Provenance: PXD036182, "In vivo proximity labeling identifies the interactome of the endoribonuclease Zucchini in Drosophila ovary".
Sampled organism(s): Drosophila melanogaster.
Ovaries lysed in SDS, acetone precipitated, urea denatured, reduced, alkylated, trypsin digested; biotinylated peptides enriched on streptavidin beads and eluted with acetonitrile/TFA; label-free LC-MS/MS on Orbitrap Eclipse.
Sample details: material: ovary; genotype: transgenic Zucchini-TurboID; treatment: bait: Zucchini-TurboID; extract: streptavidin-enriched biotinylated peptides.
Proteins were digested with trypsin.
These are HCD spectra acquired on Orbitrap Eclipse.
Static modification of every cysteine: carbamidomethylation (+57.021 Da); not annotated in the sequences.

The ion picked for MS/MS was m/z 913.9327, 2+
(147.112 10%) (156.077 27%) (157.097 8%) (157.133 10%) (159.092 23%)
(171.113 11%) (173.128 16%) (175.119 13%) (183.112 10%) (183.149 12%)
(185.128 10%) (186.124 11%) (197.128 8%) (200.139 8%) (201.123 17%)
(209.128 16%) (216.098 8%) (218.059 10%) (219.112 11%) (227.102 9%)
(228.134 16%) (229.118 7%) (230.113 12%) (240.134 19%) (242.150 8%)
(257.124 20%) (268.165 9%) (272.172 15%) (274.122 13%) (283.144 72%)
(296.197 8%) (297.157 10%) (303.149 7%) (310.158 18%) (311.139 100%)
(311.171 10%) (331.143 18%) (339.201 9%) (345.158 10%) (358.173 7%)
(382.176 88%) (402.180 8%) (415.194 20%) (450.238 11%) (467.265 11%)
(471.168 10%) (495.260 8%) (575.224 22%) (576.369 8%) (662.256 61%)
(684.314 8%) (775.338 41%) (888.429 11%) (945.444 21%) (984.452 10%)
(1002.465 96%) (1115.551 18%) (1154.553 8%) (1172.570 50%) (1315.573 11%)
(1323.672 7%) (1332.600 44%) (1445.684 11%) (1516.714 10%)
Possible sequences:
1) YFALCGIGGILSCGTTH (confident)
Modifications: only the fixed ones; Precursor mass error: +0.9 ppm; Intensity explained: 74%; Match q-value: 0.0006; Measured neutral mass: 1825.851 Da; Order taken from the database: Y1-F2
Assignments: 156.077 y1 | 157.133 AL-CO internal | 171.113 GI internal | 173.128 LS-CO internal | 183.112 LS-H2O internal | 185.128 AL internal | 201.123 LS internal | 218.059 CG internal | 219.112 FA internal | 228.134 GIG internal | 257.124 y2 | 274.122 LC internal | 283.144 a2 | 311.139 b2 | 331.143 LCG internal | 345.158 ALC internal | 358.173 y3 | 382.176 b3 | 402.180 ALCG internal | 415.194 y4 | 467.265 a4 | 495.260 b4 | 575.224 y5 | 662.256 y6 | 775.338 y7 | 888.429 y8 | 945.444 y9 | 984.452 y10-H2O | 1002.465 y10 | 1115.551 y11 | 1154.553 y12-H2O | 1172.570 y12 | 1332.600 y13 | 1445.684 y14 | 1516.714 y15